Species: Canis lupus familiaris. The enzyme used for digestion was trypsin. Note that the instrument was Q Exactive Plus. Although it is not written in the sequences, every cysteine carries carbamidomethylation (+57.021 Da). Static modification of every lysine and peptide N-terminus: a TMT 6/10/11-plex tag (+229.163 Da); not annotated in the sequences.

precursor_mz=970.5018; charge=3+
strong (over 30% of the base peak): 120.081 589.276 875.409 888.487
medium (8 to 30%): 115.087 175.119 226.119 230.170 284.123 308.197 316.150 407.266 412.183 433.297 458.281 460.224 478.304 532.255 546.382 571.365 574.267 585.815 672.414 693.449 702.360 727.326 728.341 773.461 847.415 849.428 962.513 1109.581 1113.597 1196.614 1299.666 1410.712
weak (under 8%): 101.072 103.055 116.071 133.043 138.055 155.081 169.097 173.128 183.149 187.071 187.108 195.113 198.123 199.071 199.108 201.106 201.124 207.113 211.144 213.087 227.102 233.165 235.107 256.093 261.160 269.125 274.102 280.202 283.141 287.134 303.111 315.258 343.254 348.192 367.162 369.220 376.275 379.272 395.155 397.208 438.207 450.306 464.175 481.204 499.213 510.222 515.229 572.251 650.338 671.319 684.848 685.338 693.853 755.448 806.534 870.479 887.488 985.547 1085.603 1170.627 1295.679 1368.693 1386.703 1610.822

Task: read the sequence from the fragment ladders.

Precursor m/z = 970.5018, charge = 3+, neutral mass = 2908.484 Da.

We read the y series from the C-terminus, starting from water plus a proton (19.018):
y1 175.119: +156.101 = R
y? 532.255: +357.136 = unidentified residues
y? 589.276: +57.021 = G
y? 702.360: +113.084 = L/I
y? 849.428: +147.068 = F
y? 962.513: +113.085 = L/I
y? 1109.581: +147.068 = F
y? 1196.614: +87.033 = S
y? 1295.679: +99.065 = V
y? 1410.712: +115.033 = D
y? 1610.822: +200.110 = a gap (could be L/I + S, or T + V, in either order)
MH+ minus the last y ion: 1298.67 = unidentified residues

We read the b series from the N-terminus, starting from a proton (1.007):
b1 343.254: +342.247 = L/I with the terminal +229.16
b2 458.281: +115.027 = D
b3 571.365: +113.084 = L/I
b4 672.414: +101.049 = T
b5 773.461: +101.047 = T
b6 888.487: +115.026 = D
b7 985.547: +97.060 = P
b8 1113.597: +128.050 = Q
b9 1170.627: +57.030 = G
b10 1299.666: +129.039 = E
b11 1386.703: +87.037 = S

The complement of y 1410.712 lies 113.08 from b 1386.703: L/I

Reading, N- to C-terminus: LDLTTDPQGESLDVSFLFLG[357.136 Da]R (unresolved stretches are given as masses). Mass does not tell L from I, so L stands for either.

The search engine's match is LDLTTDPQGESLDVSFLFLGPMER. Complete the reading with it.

Gap 357.136 -> PME (357.136)
The whole peptide comes to 2908.473 Da, against 2908.484 measured.

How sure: high, 99%
Fragment assignments: imm. Q (101.072), imm. F (120.081), GP internal (155.081), VS-H2O internal (169.097), SL-CO internal (173.128), y1 (175.119), GE internal (187.071), VS internal (187.108), PQ-CO internal (198.123), SL internal (201.124), SF-CO internal (207.113), DP internal (213.087), PQ internal (226.119), intact tag (230.170), FL-CO internal (233.165), SF internal (235.107), GES-H2O internal (256.093), FL internal (261.160), GES internal (274.102), PQG internal (283.141), y2-NH3 (287.134), a1 (315.258), SLD internal (316.150), b1 (343.254), SFL internal (348.192), PQGE internal (412.183), b2 (458.281), PQGES internal (499.213), y4-NH3 (515.229), y4 (532.255), b3 (571.365), y5-NH3 (572.251), y5 (589.276), b4 (672.414), y6-NH3 (685.338), y6 (702.360), b5-H2O (755.448), b5 (773.461), y7 (849.428), b6-H2O (870.479), b6 (888.487), y8 (962.513), b7 (985.547), a8 (1085.603), y9 (1109.581), b8 (1113.597), b9 (1170.627), y10 (1196.614), y11 (1295.679), b10 (1299.666), b11-H2O (1368.693), b11 (1386.703), y12 (1410.712), y14 (1610.822)